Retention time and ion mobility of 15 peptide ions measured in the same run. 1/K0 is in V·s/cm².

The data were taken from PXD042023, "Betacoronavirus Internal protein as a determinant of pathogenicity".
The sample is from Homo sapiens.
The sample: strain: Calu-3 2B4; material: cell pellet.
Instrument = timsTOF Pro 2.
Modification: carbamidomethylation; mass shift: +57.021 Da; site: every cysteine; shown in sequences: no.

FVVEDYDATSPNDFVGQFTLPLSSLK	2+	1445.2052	54.4	1.393
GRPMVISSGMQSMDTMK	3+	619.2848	30.7	0.938
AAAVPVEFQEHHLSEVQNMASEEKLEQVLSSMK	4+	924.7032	45.3	1.067
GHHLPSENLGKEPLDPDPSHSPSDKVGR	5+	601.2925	22.0	0.882
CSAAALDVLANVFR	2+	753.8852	51.6	1.032
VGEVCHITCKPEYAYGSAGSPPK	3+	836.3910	24.0	1.065
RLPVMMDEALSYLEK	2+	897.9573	48.1	1.131
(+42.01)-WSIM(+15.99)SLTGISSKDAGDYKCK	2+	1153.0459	35.5	1.253
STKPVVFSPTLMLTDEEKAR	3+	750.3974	38.2	1.060
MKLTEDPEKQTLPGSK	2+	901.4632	21.9	1.101
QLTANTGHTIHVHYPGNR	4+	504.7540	18.7	0.846
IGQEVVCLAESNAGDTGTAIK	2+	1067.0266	38.3	1.218
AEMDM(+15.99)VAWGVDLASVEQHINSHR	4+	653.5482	44.3	0.884
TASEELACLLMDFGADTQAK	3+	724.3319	53.8	0.982
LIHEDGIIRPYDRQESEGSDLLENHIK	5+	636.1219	33.9	0.931